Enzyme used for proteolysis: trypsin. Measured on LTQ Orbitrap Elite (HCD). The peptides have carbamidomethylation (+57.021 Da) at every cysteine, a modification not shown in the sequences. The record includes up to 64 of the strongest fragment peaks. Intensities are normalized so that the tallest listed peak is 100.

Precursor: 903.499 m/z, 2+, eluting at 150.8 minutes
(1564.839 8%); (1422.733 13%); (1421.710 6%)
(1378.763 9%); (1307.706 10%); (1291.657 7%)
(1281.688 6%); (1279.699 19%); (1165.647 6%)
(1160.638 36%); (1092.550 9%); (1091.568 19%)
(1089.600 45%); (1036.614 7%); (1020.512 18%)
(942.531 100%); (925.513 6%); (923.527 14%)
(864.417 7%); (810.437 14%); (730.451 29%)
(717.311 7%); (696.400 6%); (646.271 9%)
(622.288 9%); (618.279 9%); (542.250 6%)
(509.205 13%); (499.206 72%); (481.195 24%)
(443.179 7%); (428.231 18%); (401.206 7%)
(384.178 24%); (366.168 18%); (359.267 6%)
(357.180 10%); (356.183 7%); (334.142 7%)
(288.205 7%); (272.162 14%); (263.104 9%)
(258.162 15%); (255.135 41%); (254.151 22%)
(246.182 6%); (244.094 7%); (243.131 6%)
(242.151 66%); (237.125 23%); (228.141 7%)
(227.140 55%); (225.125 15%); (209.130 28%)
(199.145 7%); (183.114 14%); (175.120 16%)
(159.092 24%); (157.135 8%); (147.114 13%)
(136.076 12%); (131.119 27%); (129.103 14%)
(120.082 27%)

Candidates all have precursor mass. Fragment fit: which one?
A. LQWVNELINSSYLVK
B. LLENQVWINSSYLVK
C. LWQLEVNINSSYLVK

A (LQWVNELINSSYLVK). Matched b and y ions: 13 for A, 6 for B and 8 for C.

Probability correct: 99%
Peak labels:
147.114  y(1)
246.182  y(2)
359.267  y(3)
696.400  y(6)
810.437  y(7)
923.527  y(8)
1036.614  y(9)
1165.647  y(10)
1279.699  y(11)
1378.763  y(12)
1564.839  y(13)
242.151  b(2)
428.231  b(3)
129.103  y(1)-H2O
225.125  b(2)-NH3
357.180  int. NEL
136.076  Y immonium
159.092  W immonium